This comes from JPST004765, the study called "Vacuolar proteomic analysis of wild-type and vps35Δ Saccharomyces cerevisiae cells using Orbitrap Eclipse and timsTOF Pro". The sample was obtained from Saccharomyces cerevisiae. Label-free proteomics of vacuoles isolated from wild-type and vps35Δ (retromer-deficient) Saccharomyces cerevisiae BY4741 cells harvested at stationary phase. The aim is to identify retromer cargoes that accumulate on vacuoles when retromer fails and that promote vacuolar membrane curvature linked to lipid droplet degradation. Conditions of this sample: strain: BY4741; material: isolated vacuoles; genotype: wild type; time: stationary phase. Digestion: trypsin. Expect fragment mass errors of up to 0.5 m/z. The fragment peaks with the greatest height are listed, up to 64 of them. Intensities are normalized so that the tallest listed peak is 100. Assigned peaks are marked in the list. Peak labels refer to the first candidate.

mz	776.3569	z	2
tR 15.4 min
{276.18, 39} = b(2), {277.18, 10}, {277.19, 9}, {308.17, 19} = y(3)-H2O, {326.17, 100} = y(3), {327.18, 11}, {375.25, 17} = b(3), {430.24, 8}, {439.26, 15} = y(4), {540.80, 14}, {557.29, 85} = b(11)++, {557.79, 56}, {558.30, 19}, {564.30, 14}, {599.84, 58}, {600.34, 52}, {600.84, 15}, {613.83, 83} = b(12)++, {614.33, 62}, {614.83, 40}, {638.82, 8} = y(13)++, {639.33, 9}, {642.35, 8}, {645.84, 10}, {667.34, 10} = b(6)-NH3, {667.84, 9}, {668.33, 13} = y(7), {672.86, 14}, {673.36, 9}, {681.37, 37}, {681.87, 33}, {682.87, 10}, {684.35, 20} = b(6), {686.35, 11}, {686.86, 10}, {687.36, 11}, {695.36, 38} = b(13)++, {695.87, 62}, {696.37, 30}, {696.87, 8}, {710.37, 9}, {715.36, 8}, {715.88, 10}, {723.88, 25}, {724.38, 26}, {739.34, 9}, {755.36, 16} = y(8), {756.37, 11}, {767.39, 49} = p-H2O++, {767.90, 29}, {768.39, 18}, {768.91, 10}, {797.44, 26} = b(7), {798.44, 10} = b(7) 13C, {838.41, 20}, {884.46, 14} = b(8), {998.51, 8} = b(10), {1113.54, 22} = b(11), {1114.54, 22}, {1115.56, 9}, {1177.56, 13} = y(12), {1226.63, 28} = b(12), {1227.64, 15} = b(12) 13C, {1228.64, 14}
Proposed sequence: FQVGDHISGGDIYGS
Est. probability: 0.99
Alternative assignments: -
Modified residues: none; Theoretical neutral mass: 1550.7001 Da; Cleavages seen: 9 of 14; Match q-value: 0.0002; From protein: V-type proton ATPase catalytic subunit A (VMA1, P17255); Cleavage: one end was not made by the enzyme